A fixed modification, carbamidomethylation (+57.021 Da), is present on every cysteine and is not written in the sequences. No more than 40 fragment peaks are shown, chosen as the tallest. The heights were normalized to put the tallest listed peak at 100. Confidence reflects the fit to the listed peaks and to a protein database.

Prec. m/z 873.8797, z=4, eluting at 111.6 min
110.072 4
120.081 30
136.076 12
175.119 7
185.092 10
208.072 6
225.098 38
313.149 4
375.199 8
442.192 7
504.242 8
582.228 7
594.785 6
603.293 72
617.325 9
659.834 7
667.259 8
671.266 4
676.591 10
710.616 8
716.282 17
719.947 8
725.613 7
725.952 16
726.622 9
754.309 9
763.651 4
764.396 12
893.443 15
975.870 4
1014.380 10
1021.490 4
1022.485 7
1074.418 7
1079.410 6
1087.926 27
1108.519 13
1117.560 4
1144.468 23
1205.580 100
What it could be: {"SHGGAGDNGGGDDSKHGAGDDYFIPSQEFLEAER": "90%"}
Formula: C146H210N44O57
Calculated monoisotopic mass: 3491.4886 Da
Precursor mass error: +0.3 ppm
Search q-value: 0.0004
Protein's organism: Mus musculus
Explained peaks: y10 (1205.580); y10^2 (603.293); b2 (225.098); F immonium (120.081); b23^2 (1087.926); b24^2 (1144.468); b16-H2O^2 (716.282); b23^3 iso1 (725.952); y7 (893.443); y9 (1108.519); y6 (764.396); Y immonium (136.076); internal PS (185.092); b22^2 (1014.380); b22^3 (676.591); y5 (617.325); y4 (504.242); y3 (375.199); b23^3 (725.613); b7 (582.228); y11^2 (659.834); y1 (175.119); internal PSQE (442.192); y10-NH3^2 (594.785); b23-NH3^2 (1079.410); H immonium (110.072); y8 (1021.490); internal PSQ (313.149)

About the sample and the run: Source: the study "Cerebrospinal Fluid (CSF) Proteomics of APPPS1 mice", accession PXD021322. The biological material was derived from Mus musculus. The study explores proteome changes in the cerebrospinal fluid of APPPS1 transgenic mice, a model of β-amyloidosis, across age and disease. The aim is to relate cerebrospinal fluid protein changes to disease-state microglia signatures. Peptides were produced with trypsin as the protease. For these measurements the instrument was Q Exactive and fragmentation was done by HCD.